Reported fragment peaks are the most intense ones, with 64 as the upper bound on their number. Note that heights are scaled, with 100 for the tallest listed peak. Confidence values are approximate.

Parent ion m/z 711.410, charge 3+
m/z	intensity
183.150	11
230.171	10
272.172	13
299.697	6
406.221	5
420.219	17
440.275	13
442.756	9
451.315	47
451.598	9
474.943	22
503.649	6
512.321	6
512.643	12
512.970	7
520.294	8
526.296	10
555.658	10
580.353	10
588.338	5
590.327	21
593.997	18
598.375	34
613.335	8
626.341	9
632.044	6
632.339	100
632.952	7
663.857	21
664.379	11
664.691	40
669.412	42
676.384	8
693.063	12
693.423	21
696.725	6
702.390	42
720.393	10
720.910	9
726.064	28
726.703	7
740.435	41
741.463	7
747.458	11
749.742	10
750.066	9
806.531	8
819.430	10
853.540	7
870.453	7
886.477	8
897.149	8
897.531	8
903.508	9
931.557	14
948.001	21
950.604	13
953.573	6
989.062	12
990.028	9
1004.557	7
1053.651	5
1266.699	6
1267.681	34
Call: (+304.21)-NGHPEIVQFLLEK(+304.21)
Assignment confidence: very strong
Close rivals: -
Mods: a TMTpro tag on the N-terminus and a TMTpro tag on K13
Matched intensity: 16%
Cleavages seen: 8 of 12
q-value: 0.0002
Protein match: NAD-capped RNA hydrolase NUDT12 (NUDT12, Q9BQG2)
Protein positions: 56-68
Precursor neutral mass: 2131.208 Da
Explained peaks: [(451.315, "y1+"), (580.353, "y2+"), (806.531, "y4+"), (613.335, "b3+"), (420.219, "b5++"), (526.296, "b7++"), (590.327, "b8++"), (663.857, "b9++"), (720.393, "b10++")]

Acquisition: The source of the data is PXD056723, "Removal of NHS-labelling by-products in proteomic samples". Species in the dataset: Homo sapiens and Bos taurus. The study develops a post-labelling treatment to reverse over-labelling of serine, threonine and tyrosine residues by NHS-ester isobaric (TMT) reagents, aiming to improve identification and quantitation. A BSA/casein digest was treated with methanol, ammonium hydroxide, hydroxylamine or methylamine, and TMTpro-labelled Expi293 human cell peptides were quenched with Tris, hydroxylamine or methylamine, then pooled and phospho-enriched to test compatibility with phosphopeptides. Experimental condition: strain: Expi293; material: cell line tryptic peptides; treatment: Tris quench. The proteins were cleaved with trypsin. Instrument used: Orbitrap Ascend. Fragmentation used: HCD.